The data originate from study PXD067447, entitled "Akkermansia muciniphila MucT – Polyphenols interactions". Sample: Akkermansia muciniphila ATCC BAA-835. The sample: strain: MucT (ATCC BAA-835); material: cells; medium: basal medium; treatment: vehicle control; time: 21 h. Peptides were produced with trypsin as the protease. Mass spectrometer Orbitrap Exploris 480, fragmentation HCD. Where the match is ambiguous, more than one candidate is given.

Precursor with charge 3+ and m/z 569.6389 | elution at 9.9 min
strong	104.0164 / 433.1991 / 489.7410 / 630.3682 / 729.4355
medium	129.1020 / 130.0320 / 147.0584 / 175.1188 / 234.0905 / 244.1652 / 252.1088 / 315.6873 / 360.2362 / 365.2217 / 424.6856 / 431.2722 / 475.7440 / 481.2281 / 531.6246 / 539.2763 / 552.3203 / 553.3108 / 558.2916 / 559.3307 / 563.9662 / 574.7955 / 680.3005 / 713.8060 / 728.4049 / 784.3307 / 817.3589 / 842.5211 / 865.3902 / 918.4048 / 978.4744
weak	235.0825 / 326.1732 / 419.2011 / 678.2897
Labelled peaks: 175.1188 y1 +R, 360.2362 y3 +GK, 431.2722 y4 +A, 559.3307 y5 +Q, 630.3682 y6 +A, 315.6873 y6(2+), 729.4355 y7 +V, 365.2217 y7(2+), 842.5211 y8 +I, 728.4049 y13(2+), 531.6246 y14(3+) +H, 252.1088 b2 +NH, 865.3902 b7, 433.1991 b7(2+), 978.4744 b8 +I, 489.7410 b8(2+), 539.2763 b9(2+) +V, 574.7955 b10(2+) +A, 235.0825 b2-NH3, 424.6856 b7-NH3(2+), 481.2281 b8-NH3(2+), 563.9662 p-NH3(3+)
Ranked matches:
  NHQREAEIVAQAGKR: 0.99
Elemental formula: C70H119N27O23
Precursor mass error: -1.4 ppm
Intensity explained: 71%
Species: Akkermansia muciniphila
Order not fixed by the main ion series: Q3-E7, G13-K14